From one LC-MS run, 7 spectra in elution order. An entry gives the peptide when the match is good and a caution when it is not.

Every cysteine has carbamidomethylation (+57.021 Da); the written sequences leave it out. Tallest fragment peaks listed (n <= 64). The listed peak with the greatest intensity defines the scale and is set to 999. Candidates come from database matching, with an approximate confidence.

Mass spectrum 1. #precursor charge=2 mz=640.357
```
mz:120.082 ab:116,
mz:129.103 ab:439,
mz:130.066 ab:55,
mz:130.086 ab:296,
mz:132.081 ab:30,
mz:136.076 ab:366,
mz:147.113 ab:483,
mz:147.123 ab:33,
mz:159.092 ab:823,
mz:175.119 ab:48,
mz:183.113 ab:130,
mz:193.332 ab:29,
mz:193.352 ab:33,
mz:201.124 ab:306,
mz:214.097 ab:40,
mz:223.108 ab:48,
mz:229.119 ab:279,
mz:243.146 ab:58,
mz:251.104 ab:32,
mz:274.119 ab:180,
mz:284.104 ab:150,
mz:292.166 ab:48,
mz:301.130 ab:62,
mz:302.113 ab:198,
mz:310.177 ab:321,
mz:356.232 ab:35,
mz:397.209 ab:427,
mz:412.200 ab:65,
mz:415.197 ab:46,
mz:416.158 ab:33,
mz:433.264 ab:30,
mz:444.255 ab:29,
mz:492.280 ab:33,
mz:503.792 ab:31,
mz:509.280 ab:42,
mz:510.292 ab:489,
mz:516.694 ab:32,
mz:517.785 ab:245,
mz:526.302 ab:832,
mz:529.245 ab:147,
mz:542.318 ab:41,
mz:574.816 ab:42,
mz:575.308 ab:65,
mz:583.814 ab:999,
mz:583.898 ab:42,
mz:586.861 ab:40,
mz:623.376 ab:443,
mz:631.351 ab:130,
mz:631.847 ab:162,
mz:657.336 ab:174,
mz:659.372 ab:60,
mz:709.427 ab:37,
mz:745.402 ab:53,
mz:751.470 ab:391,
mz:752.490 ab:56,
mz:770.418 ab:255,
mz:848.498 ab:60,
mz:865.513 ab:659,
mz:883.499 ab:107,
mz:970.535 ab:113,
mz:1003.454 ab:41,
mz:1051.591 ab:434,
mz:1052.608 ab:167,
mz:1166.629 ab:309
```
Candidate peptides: {"IDWNKILSYK": "99%"}
Fragment ions:
```
mz:120.082 ab:116 "n/a",
mz:129.103 ab:439 "y1-18",
mz:130.066 ab:55 "n/a",
mz:130.086 ab:296 "y1-17",
mz:132.081 ab:30 "n/a",
mz:136.076 ab:366 "imm(Y)",
mz:147.113 ab:483 "y1",
mz:147.123 ab:33 "n/a",
mz:159.092 ab:823 "imm(W)",
mz:175.119 ab:48 "n/a",
mz:183.113 ab:130 "n/a",
mz:193.332 ab:29 "n/a",
mz:193.352 ab:33 "n/a",
mz:201.124 ab:306 "a2",
mz:214.097 ab:40 "n/a",
mz:223.108 ab:48 "internal-SY-28",
mz:229.119 ab:279 "b2",
mz:243.146 ab:58 "internal-NK",
mz:251.104 ab:32 "internal-SY",
mz:274.119 ab:180 "internal-DW-28",
mz:284.104 ab:150 "n/a",
mz:292.166 ab:48 "y2-18",
mz:301.130 ab:62 "internal-WN",
mz:302.113 ab:198 "internal-DW",
mz:310.177 ab:321 "y2",
mz:356.232 ab:35 "internal-NKI",
mz:397.209 ab:427 "y3",
mz:412.200 ab:65 "n/a",
mz:415.197 ab:46 "b3",
mz:416.158 ab:33 "internal-DWN",
mz:433.264 ab:30 "y7^2",
mz:444.255 ab:29 "n/a",
mz:492.280 ab:33 "y4-18",
mz:503.792 ab:31 "n/a",
mz:509.280 ab:42 "n/a",
mz:510.292 ab:489 "y4",
mz:516.694 ab:32 "n/a",
mz:517.785 ab:245 "y8-17^2",
mz:526.302 ab:832 "y8^2",
mz:529.245 ab:147 "b4",
mz:542.318 ab:41 "n/a",
mz:574.816 ab:42 "y9-18^2",
mz:575.308 ab:65 "y9-17^2",
mz:583.814 ab:999 "y9^2",
mz:583.898 ab:42 "n/a",
mz:586.861 ab:40 "n/a",
mz:623.376 ab:443 "y5",
mz:631.351 ab:130 "parent-18^2",
mz:631.847 ab:162 "parent-17^2",
mz:657.336 ab:174 "b5",
mz:659.372 ab:60 "n/a",
mz:709.427 ab:37 "n/a",
mz:745.402 ab:53 "n/a",
mz:751.470 ab:391 "y6",
mz:752.490 ab:56 "n/a",
mz:770.418 ab:255 "b6",
mz:848.498 ab:60 "y7-17",
mz:865.513 ab:659 "y7",
mz:883.499 ab:107 "b7",
mz:970.535 ab:113 "b8",
mz:1003.454 ab:41 "n/a",
mz:1051.591 ab:434 "y8",
mz:1052.608 ab:167 "n/a",
mz:1166.629 ab:309 "y9"
```

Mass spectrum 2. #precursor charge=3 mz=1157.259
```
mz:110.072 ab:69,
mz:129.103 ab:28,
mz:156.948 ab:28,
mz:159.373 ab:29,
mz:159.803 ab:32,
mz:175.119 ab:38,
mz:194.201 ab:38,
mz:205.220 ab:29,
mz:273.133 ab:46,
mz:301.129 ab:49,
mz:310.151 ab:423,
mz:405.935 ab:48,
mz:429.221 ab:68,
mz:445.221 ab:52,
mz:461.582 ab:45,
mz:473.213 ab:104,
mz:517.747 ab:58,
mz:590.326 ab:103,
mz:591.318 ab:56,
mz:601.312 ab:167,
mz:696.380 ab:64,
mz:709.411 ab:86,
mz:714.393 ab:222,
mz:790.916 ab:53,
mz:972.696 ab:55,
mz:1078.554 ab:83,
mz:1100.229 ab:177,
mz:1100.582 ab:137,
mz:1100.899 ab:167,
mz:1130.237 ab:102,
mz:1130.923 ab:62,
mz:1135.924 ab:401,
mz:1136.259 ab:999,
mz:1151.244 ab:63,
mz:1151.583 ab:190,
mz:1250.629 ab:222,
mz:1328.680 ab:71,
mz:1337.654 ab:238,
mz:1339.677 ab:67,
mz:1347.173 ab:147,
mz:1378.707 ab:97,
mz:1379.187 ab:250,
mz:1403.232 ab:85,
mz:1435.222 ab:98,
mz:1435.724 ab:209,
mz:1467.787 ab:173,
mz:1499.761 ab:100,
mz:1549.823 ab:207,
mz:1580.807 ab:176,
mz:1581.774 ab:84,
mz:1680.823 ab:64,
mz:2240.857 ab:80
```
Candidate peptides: {"TAHYKLTSTVM(ox)LWLQTNKSGSGTMNLGGSLTR": "90%"}
Fragment ions:
```
mz:110.072 ab:69 "imm(H)",
mz:129.103 ab:28 "n/a",
mz:156.948 ab:28 "n/a",
mz:159.373 ab:29 "n/a",
mz:159.803 ab:32 "n/a",
mz:175.119 ab:38 "y1",
mz:194.201 ab:38 "n/a",
mz:205.220 ab:29 "n/a",
mz:273.133 ab:46 "n/a",
mz:301.129 ab:49 "n/a",
mz:310.151 ab:423 "b3",
mz:405.935 ab:48 "n/a",
mz:429.221 ab:68 "n/a",
mz:445.221 ab:52 "a4",
mz:461.582 ab:45 "n/a",
mz:473.213 ab:104 "b4",
mz:517.747 ab:58 "n/a",
mz:590.326 ab:103 "y6",
mz:591.318 ab:56 "n/a",
mz:601.312 ab:167 "b5",
mz:696.380 ab:64 "b6-18",
mz:709.411 ab:86 "n/a",
mz:714.393 ab:222 "b6",
mz:790.916 ab:53 "n/a",
mz:972.696 ab:55 "n/a",
mz:1078.554 ab:83 "n/a",
mz:1100.229 ab:177 "n/a",
mz:1100.582 ab:137 "n/a",
mz:1100.899 ab:167 "n/a",
mz:1130.237 ab:102 "n/a",
mz:1130.923 ab:62 "n/a",
mz:1135.924 ab:401 "parent-64^3",
mz:1136.259 ab:999 "parent-64^3 isotope",
mz:1151.244 ab:63 "parent-18^3",
mz:1151.583 ab:190 "parent-17^3",
mz:1250.629 ab:222 "y13",
mz:1328.680 ab:71 "n/a",
mz:1337.654 ab:238 "y14",
mz:1339.677 ab:67 "n/a",
mz:1347.173 ab:147 "n/a",
mz:1378.707 ab:97 "y26^2",
mz:1379.187 ab:250 "n/a",
mz:1403.232 ab:85 "y27-64^2",
mz:1435.222 ab:98 "y27^2",
mz:1435.724 ab:209 "y27^2 isotope",
mz:1467.787 ab:173 "n/a",
mz:1499.761 ab:100 "n/a",
mz:1549.823 ab:207 "n/a",
mz:1580.807 ab:176 "y29^2",
mz:1581.774 ab:84 "n/a",
mz:1680.823 ab:64 "y17",
mz:2240.857 ab:80 "n/a"
```

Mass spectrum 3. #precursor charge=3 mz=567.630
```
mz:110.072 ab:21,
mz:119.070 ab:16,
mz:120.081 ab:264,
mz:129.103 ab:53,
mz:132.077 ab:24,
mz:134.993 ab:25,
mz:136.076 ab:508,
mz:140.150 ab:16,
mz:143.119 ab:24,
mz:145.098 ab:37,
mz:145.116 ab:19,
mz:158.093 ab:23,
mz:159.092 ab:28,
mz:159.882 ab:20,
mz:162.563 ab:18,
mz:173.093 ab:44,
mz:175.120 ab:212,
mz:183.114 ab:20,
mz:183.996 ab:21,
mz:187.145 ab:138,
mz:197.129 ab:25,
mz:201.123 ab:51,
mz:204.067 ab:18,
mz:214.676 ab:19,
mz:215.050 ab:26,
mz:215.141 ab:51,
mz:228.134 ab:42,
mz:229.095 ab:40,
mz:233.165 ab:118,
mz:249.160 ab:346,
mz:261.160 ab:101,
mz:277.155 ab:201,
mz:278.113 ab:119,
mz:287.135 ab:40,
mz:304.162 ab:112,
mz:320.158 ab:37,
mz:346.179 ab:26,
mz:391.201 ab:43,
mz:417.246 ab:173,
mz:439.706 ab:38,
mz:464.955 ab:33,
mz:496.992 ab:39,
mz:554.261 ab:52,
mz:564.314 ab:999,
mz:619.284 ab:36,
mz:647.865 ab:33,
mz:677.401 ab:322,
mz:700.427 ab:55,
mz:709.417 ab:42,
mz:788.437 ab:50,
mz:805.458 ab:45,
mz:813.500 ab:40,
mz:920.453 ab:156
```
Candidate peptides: {"YLYNLNN(deam)QIFIER": "45%", "YLYNLN(deam)NQIFIER": "30%", "YLYNLNNQIFIER as its M+1 isotope": "20%"}
Fragment ions for the leading candidate:
```
mz:110.072 ab:21 "n/a",
mz:119.070 ab:16 "n/a",
mz:120.081 ab:264 "imm(F)",
mz:129.103 ab:53 "n/a",
mz:132.077 ab:24 "n/a",
mz:134.993 ab:25 "n/a",
mz:136.076 ab:508 "imm(Y)",
mz:140.150 ab:16 "n/a",
mz:143.119 ab:24 "n/a",
mz:145.098 ab:37 "n/a",
mz:145.116 ab:19 "n/a",
mz:158.093 ab:23 "y1-17",
mz:159.092 ab:28 "n/a",
mz:159.882 ab:20 "n/a",
mz:162.563 ab:18 "n/a",
mz:173.093 ab:44 "n/a",
mz:175.120 ab:212 "y1",
mz:183.114 ab:20 "n/a",
mz:183.996 ab:21 "n/a",
mz:187.145 ab:138 "n/a",
mz:197.129 ab:25 "n/a",
mz:201.123 ab:51 "n/a",
mz:204.067 ab:18 "n/a",
mz:214.676 ab:19 "n/a",
mz:215.050 ab:26 "n/a",
mz:215.141 ab:51 "n/a",
mz:228.134 ab:42 "internal-NL",
mz:229.095 ab:40 "n/a",
mz:233.165 ab:118 "internal-IF-28",
mz:249.160 ab:346 "a2",
mz:261.160 ab:101 "internal-IF",
mz:277.155 ab:201 "b2",
mz:278.113 ab:119 "internal-YN",
mz:287.135 ab:40 "y2-17",
mz:304.162 ab:112 "y2",
mz:320.158 ab:37 "n/a",
mz:346.179 ab:26 "n/a",
mz:391.201 ab:43 "internal-LYN",
mz:417.246 ab:173 "y3",
mz:439.706 ab:38 "n/a",
mz:464.955 ab:33 "n/a",
mz:496.992 ab:39 "n/a",
mz:554.261 ab:52 "b4",
mz:564.314 ab:999 "y4",
mz:619.284 ab:36 "n/a",
mz:647.865 ab:33 "n/a",
mz:677.401 ab:322 "y5",
mz:700.427 ab:55 "n/a",
mz:709.417 ab:42 "n/a",
mz:788.437 ab:50 "y6-17",
mz:805.458 ab:45 "y6",
mz:813.500 ab:40 "n/a",
mz:920.453 ab:156 "n/a"
```

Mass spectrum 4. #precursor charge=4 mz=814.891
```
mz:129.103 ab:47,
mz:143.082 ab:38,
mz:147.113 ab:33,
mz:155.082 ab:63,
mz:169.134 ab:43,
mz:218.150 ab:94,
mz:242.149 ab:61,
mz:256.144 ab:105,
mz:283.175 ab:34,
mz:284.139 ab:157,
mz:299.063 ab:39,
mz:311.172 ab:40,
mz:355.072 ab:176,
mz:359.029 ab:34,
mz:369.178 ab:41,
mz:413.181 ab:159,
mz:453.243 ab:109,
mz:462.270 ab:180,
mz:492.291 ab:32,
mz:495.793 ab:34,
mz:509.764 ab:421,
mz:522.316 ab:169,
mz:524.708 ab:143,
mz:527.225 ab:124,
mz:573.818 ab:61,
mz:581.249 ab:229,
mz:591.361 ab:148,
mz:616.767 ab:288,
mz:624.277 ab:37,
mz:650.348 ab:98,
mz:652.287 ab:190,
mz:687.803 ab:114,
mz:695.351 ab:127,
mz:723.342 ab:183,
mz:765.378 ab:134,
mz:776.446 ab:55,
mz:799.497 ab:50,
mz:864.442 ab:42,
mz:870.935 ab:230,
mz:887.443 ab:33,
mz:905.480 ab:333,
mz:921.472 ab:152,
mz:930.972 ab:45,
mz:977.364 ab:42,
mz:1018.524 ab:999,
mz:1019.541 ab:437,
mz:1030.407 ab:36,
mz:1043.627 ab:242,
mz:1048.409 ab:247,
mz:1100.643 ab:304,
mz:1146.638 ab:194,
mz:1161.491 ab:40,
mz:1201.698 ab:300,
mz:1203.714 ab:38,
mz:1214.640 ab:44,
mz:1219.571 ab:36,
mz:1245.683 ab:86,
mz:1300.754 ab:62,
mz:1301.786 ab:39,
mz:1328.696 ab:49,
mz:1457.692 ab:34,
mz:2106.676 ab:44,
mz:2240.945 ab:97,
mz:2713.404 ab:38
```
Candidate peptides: {"AASGEDSTEEALAAAAAPWEGGPVPGVDTSPFAK": "90%"}
Fragment ions:
```
mz:129.103 ab:47 "y1-18",
mz:143.082 ab:38 "b2",
mz:147.113 ab:33 "y1",
mz:155.082 ab:63 "n/a",
mz:169.134 ab:43 "n/a",
mz:218.150 ab:94 "y2",
mz:242.149 ab:61 "n/a",
mz:256.144 ab:105 "n/a",
mz:283.175 ab:34 "n/a",
mz:284.139 ab:157 "n/a",
mz:299.063 ab:39 "n/a",
mz:311.172 ab:40 "internal-AAAP",
mz:355.072 ab:176 "n/a",
mz:359.029 ab:34 "n/a",
mz:369.178 ab:41 "internal-PGVD",
mz:413.181 ab:159 "internal-PWE",
mz:453.243 ab:109 "n/a",
mz:462.270 ab:180 "y4",
mz:492.291 ab:32 "n/a",
mz:495.793 ab:34 "n/a",
mz:509.764 ab:421 "y10^2",
mz:522.316 ab:169 "n/a",
mz:524.708 ab:143 "n/a",
mz:527.225 ab:124 "internal-PWEGG",
mz:573.818 ab:61 "n/a",
mz:581.249 ab:229 "n/a",
mz:591.361 ab:148 "n/a",
mz:616.767 ab:288 "n/a",
mz:624.277 ab:37 "internal-PWEGGP",
mz:650.348 ab:98 "y6",
mz:652.287 ab:190 "n/a",
mz:687.803 ab:114 "n/a",
mz:695.351 ab:127 "n/a",
mz:723.342 ab:183 "n/a",
mz:765.378 ab:134 "y7",
mz:776.446 ab:55 "n/a",
mz:799.497 ab:50 "n/a",
mz:864.442 ab:42 "y8",
mz:870.935 ab:230 "y17^2",
mz:887.443 ab:33 "n/a",
mz:905.480 ab:333 "n/a",
mz:921.472 ab:152 "y9",
mz:930.972 ab:45 "n/a",
mz:977.364 ab:42 "b10",
mz:1018.524 ab:999 "y10",
mz:1019.541 ab:437 "n/a",
mz:1030.407 ab:36 "b11-18",
mz:1043.627 ab:242 "n/a",
mz:1048.409 ab:247 "b11",
mz:1100.643 ab:304 "n/a",
mz:1146.638 ab:194 "n/a",
mz:1161.491 ab:40 "b12",
mz:1201.698 ab:300 "n/a",
mz:1203.714 ab:38 "n/a",
mz:1214.640 ab:44 "y12",
mz:1219.571 ab:36 "n/a",
mz:1245.683 ab:86 "n/a",
mz:1300.754 ab:62 "n/a",
mz:1301.786 ab:39 "n/a",
mz:1328.696 ab:49 "y14",
mz:1457.692 ab:34 "n/a",
mz:2106.676 ab:44 "n/a",
mz:2240.945 ab:97 "n/a",
mz:2713.404 ab:38 "n/a"
```

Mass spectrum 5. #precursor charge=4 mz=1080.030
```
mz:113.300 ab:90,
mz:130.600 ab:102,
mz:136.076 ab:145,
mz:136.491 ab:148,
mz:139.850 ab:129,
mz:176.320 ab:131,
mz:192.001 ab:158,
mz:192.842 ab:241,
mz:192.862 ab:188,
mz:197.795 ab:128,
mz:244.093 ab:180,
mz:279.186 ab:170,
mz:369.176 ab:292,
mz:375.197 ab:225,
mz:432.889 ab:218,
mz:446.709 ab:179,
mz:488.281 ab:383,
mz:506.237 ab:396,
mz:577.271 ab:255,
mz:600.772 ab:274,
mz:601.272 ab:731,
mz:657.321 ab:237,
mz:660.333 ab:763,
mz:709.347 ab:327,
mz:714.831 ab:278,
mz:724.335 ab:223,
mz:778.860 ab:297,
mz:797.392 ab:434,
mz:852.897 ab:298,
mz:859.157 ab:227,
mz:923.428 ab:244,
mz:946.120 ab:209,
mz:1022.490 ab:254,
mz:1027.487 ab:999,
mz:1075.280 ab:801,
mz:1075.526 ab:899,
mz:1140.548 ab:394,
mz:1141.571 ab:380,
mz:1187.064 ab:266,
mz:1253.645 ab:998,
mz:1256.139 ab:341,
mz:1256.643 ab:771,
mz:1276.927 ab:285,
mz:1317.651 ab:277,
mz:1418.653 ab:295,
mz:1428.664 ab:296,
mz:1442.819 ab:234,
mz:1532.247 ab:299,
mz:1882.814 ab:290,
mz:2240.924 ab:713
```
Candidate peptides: {"(ac)-EGAAHAFAQYNLDQFTPVKIEGYEDQVLITEHGDLGNGK": "60%"}
Fragment ions:
```
mz:113.300 ab:90 "n/a",
mz:130.600 ab:102 "n/a",
mz:136.076 ab:145 "imm(Y)",
mz:136.491 ab:148 "n/a",
mz:139.850 ab:129 "n/a",
mz:176.320 ab:131 "n/a",
mz:192.001 ab:158 "n/a",
mz:192.842 ab:241 "n/a",
mz:192.862 ab:188 "n/a",
mz:197.795 ab:128 "n/a",
mz:244.093 ab:180 "n/a",
mz:279.186 ab:170 "n/a",
mz:369.176 ab:292 "n/a",
mz:375.197 ab:225 "y4",
mz:432.889 ab:218 "n/a",
mz:446.709 ab:179 "n/a",
mz:488.281 ab:383 "y5",
mz:506.237 ab:396 "n/a",
mz:577.271 ab:255 "n/a",
mz:600.772 ab:274 "n/a",
mz:601.272 ab:731 "n/a",
mz:657.321 ab:237 "n/a",
mz:660.333 ab:763 "y7",
mz:709.347 ab:327 "n/a",
mz:714.831 ab:278 "n/a",
mz:724.335 ab:223 "n/a",
mz:778.860 ab:297 "n/a",
mz:797.392 ab:434 "y8",
mz:852.897 ab:298 "n/a",
mz:859.157 ab:227 "n/a",
mz:923.428 ab:244 "n/a",
mz:946.120 ab:209 "n/a",
mz:1022.490 ab:254 "n/a",
mz:1027.487 ab:999 "y10",
mz:1075.280 ab:801 "n/a",
mz:1075.526 ab:899 "parent-18^4",
mz:1140.548 ab:394 "y11",
mz:1141.571 ab:380 "n/a",
mz:1187.064 ab:266 "b21^2",
mz:1253.645 ab:998 "y12",
mz:1256.139 ab:341 "y23^2",
mz:1256.643 ab:771 "y23^2 isotope",
mz:1276.927 ab:285 "n/a",
mz:1317.651 ab:277 "n/a",
mz:1418.653 ab:295 "n/a",
mz:1428.664 ab:296 "n/a",
mz:1442.819 ab:234 "n/a",
mz:1532.247 ab:299 "n/a",
mz:1882.814 ab:290 "n/a",
mz:2240.924 ab:713 "n/a"
```

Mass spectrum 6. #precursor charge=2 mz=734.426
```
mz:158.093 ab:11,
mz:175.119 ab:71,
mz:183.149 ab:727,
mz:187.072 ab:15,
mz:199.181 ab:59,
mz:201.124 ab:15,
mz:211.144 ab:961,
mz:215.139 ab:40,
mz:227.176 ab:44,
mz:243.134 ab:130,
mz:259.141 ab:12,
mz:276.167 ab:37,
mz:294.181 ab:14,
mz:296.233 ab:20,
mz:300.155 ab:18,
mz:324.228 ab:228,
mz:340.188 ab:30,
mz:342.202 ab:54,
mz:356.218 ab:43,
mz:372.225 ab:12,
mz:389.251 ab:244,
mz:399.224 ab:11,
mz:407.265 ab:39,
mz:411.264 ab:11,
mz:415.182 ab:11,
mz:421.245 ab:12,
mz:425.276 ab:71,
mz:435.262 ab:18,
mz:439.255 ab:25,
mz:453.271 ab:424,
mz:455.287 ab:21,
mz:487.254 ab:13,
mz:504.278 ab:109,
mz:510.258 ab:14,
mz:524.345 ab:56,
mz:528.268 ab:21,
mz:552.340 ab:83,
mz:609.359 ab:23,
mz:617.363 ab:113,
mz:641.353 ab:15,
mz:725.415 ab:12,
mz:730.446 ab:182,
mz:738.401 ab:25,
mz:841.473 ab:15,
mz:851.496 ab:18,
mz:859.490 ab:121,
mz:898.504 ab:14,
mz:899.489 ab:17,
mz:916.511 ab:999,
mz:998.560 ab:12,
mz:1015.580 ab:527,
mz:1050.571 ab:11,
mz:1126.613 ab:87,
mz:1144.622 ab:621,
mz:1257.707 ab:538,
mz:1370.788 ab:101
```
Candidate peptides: {"PLIEVGELLDLTR": "99%"}
Fragment ions:
```
mz:158.093 ab:11 "y1-17",
mz:175.119 ab:71 "y1",
mz:183.149 ab:727 "a2",
mz:187.072 ab:15 "internal-GE",
mz:199.181 ab:59 "internal-LI-28",
mz:201.124 ab:15 "n/a",
mz:211.144 ab:961 "b2",
mz:215.139 ab:40 "internal-LT",
mz:227.176 ab:44 "internal-LI",
mz:243.134 ab:130 "internal-IE",
mz:259.141 ab:12 "y2-17",
mz:276.167 ab:37 "y2",
mz:294.181 ab:14 "n/a",
mz:296.233 ab:20 "a3",
mz:300.155 ab:18 "internal-GEL",
mz:324.228 ab:228 "b3",
mz:340.188 ab:30 "n/a",
mz:342.202 ab:54 "internal-IEV",
mz:356.218 ab:43 "internal-LIE",
mz:372.225 ab:12 "y3-17",
mz:389.251 ab:244 "y3",
mz:399.224 ab:11 "internal-IEVG",
mz:407.265 ab:39 "n/a",
mz:411.264 ab:11 "n/a",
mz:415.182 ab:11 "internal-EVGE",
mz:421.245 ab:12 "y7-18^2",
mz:425.276 ab:71 "a4",
mz:435.262 ab:18 "b4-18",
mz:439.255 ab:25 "n/a",
mz:453.271 ab:424 "b4",
mz:455.287 ab:21 "internal-LIEV",
mz:487.254 ab:13 "y4-17",
mz:504.278 ab:109 "y4",
mz:510.258 ab:14 "n/a",
mz:524.345 ab:56 "a5",
mz:528.268 ab:21 "n/a",
mz:552.340 ab:83 "b5",
mz:609.359 ab:23 "b6",
mz:617.363 ab:113 "y5",
mz:641.353 ab:15 "n/a",
mz:725.415 ab:12 "parent-18^2",
mz:730.446 ab:182 "y6",
mz:738.401 ab:25 "b7",
mz:841.473 ab:15 "y7-18",
mz:851.496 ab:18 "b8",
mz:859.490 ab:121 "y7",
mz:898.504 ab:14 "y8-18",
mz:899.489 ab:17 "y8-17",
mz:916.511 ab:999 "y8",
mz:998.560 ab:12 "y9-17",
mz:1015.580 ab:527 "y9",
mz:1050.571 ab:11 "n/a",
mz:1126.613 ab:87 "y10-18",
mz:1144.622 ab:621 "y10",
mz:1257.707 ab:538 "y11",
mz:1370.788 ab:101 "y12"
```

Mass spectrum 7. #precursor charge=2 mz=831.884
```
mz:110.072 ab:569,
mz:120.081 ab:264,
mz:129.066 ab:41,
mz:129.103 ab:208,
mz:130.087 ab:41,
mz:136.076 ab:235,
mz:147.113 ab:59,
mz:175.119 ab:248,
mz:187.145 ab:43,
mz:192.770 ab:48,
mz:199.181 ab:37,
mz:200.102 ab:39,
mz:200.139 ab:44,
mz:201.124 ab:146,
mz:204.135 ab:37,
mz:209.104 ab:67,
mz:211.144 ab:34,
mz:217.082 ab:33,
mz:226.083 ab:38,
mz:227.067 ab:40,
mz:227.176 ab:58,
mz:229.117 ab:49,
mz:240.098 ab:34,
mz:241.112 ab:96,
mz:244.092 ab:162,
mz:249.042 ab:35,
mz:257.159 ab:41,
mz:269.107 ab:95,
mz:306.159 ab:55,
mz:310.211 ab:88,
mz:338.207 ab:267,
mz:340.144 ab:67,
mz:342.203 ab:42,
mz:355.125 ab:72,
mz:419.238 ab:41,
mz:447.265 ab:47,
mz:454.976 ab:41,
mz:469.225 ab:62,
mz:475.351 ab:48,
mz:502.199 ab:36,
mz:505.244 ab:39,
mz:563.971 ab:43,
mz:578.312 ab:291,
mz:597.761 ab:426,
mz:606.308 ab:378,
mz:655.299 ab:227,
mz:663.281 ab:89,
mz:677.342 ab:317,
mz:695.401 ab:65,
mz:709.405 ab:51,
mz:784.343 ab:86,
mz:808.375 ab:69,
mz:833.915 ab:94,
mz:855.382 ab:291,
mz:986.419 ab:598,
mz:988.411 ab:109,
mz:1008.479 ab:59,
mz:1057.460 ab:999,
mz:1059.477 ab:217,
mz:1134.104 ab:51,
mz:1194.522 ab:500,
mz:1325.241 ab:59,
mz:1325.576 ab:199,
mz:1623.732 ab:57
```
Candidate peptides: {"(pyro)-QLIMHAMAEWYMR": "99%"}
Fragment ions:
```
mz:110.072 ab:569 "imm(H)",
mz:120.081 ab:264 "n/a",
mz:129.066 ab:41 "n/a",
mz:129.103 ab:208 "n/a",
mz:130.087 ab:41 "n/a",
mz:136.076 ab:235 "imm(Y)",
mz:147.113 ab:59 "n/a",
mz:175.119 ab:248 "y1",
mz:187.145 ab:43 "n/a",
mz:192.770 ab:48 "n/a",
mz:199.181 ab:37 "internal-LI-28",
mz:200.102 ab:39 "n/a",
mz:200.139 ab:44 "n/a",
mz:201.124 ab:146 "n/a",
mz:204.135 ab:37 "n/a",
mz:209.104 ab:67 "internal-HA",
mz:211.144 ab:34 "n/a",
mz:217.082 ab:33 "n/a",
mz:226.083 ab:38 "n/a",
mz:227.067 ab:40 "n/a",
mz:227.176 ab:58 "internal-LI",
mz:229.117 ab:49 "n/a",
mz:240.098 ab:34 "n/a",
mz:241.112 ab:96 "internal-MH-28",
mz:244.092 ab:162 "n/a",
mz:249.042 ab:35 "n/a",
mz:257.159 ab:41 "n/a",
mz:269.107 ab:95 "internal-MH",
mz:306.159 ab:55 "y2",
mz:310.211 ab:88 "a3",
mz:338.207 ab:267 "b3",
mz:340.144 ab:67 "internal-MHA",
mz:342.203 ab:42 "n/a",
mz:355.125 ab:72 "n/a",
mz:419.238 ab:41 "n/a",
mz:447.265 ab:47 "n/a",
mz:454.976 ab:41 "n/a",
mz:469.225 ab:62 "y3",
mz:475.351 ab:48 "n/a",
mz:502.199 ab:36 "n/a",
mz:505.244 ab:39 "n/a",
mz:563.971 ab:43 "n/a",
mz:578.312 ab:291 "a5",
mz:597.761 ab:426 "y9^2",
mz:606.308 ab:378 "b5",
mz:655.299 ab:227 "y4",
mz:663.281 ab:89 "y10^2",
mz:677.342 ab:317 "b6",
mz:695.401 ab:65 "n/a",
mz:709.405 ab:51 "n/a",
mz:784.343 ab:86 "y5",
mz:808.375 ab:69 "b7",
mz:833.915 ab:94 "n/a",
mz:855.382 ab:291 "y6",
mz:986.419 ab:598 "y7",
mz:988.411 ab:109 "n/a",
mz:1008.479 ab:59 "n/a",
mz:1057.460 ab:999 "y8",
mz:1059.477 ab:217 "n/a",
mz:1134.104 ab:51 "n/a",
mz:1194.522 ab:500 "b10",
mz:1325.241 ab:59 "n/a",
mz:1325.576 ab:199 "y10",
mz:1623.732 ab:57 "n/a"
```

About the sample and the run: Sample from Homo sapiens. The protein sample was treated with trypsin for digestion. The experiment used HCD for fragmentation.